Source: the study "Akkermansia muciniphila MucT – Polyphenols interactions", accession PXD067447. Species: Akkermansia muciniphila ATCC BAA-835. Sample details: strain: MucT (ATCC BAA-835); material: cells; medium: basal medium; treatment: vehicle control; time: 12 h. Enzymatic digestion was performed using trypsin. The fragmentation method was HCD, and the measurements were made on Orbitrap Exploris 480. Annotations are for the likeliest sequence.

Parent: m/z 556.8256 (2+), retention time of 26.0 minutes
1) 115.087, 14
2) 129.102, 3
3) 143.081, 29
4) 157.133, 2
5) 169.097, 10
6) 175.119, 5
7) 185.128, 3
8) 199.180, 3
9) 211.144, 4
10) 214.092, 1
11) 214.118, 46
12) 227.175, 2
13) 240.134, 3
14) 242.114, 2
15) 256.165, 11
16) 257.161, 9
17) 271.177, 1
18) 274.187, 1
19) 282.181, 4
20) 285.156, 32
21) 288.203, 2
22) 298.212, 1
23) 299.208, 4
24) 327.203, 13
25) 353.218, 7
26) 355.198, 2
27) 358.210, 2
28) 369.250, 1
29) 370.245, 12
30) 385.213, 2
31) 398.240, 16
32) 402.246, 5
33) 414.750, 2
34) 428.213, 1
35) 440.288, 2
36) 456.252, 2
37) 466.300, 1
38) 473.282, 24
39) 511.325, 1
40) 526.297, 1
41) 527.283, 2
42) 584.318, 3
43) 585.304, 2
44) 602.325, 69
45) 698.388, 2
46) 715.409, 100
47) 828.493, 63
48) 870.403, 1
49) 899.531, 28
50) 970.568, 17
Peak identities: y1 +R (175.119); y2 +I (288.203); y3 +N (402.246); y4 +A (473.282); y5 +E (602.325); y6 +I (715.409); y6^2+ (358.210); y7 +L (828.493); y7^2+ (414.750); y8 +A (899.531); y9 +A (970.568); b2 +AA (143.081); b3 +A (214.118); b4 +A (285.156); b5 +L (398.240); b6 +I (511.325); y2-NH3 (271.177); y4-NH3 (456.252); y5-H2O (584.318); y5-NH3 (585.304); y6-NH3 (698.388); a2 (115.087); a4 (257.161); a5 (370.245); internal AL-CO (157.133); internal AL (185.128); internal LI-CO (199.180); internal LI (227.175); internal AAL (256.165); internal ALI (298.212); internal AAAL (327.203); internal AALI (369.250); internal IEAN (428.213)
Leading candidate: AAAALIEANIR
Estimated confidence: confident, 99%
Modifications: none; Monoisotopic mass: 1111.6350 Da; Mass error: +1.5 ppm; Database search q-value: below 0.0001; Protein match: L-fucose isomerase (fucI, B2UN39); Location: 35-45; Organism: Akkermansia muciniphila; Precursor neutral mass: 1111.637 Da; Stretches of unproven order: none